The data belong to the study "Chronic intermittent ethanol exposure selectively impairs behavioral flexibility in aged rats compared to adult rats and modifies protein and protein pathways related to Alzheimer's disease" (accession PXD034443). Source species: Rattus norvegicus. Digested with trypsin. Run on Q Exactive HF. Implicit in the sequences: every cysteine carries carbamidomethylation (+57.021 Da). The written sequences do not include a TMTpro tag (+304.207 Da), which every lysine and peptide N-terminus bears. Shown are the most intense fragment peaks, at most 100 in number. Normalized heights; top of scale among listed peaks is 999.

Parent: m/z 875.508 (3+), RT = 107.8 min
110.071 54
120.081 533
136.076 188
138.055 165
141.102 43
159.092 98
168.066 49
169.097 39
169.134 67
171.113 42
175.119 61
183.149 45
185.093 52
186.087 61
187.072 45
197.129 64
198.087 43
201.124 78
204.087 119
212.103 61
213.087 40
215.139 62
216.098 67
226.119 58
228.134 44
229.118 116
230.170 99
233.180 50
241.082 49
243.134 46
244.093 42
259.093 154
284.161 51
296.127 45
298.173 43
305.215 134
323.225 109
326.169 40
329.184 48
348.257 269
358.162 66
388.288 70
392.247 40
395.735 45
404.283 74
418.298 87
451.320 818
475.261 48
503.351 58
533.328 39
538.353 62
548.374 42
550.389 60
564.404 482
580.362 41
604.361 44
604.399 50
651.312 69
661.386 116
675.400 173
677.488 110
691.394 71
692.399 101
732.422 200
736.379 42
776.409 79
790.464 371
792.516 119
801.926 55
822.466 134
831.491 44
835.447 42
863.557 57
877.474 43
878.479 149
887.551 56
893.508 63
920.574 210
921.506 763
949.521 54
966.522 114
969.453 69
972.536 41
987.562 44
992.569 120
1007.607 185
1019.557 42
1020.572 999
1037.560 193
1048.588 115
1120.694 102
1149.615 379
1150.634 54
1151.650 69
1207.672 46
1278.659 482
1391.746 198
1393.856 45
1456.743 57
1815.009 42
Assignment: VVTGEMVEELILSGADIIK, 99%
Calculated monoisotopic mass: 2623.5003 Da
Explained intensity: 53%
Cleavages seen: 17 of 18
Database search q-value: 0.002
Specificity: one end was not made by the enzyme
Residues whose order the peaks leave open: G4-E5
Ion assignments: 187.072 -> GE internal; 198.087 -> SGA-H2O internal; 201.124 -> VT internal; 215.139 -> EL-CO internal; 216.098 -> SGA internal; 229.118 -> VE internal; 241.082 -> EE-H2O internal; 243.134 -> EL internal; 244.093 -> GAD internal; 259.093 -> EE internal; 305.215 -> cleaved tag; 329.184 -> LSGA internal; 358.162 -> VEE internal; 404.283 -> b1; 451.320 -> y1; 503.351 -> b2; 564.404 -> y2; 604.399 -> b3; 677.488 -> y3; 790.464 -> b5; 792.516 -> y4; 863.557 -> y5; 893.508 -> a6; 920.574 -> y6; 921.506 -> b6; 1007.607 -> y7; 1020.572 -> b7; 1120.694 -> y8; 1149.615 -> b8; 1278.659 -> b9; 1391.746 -> b10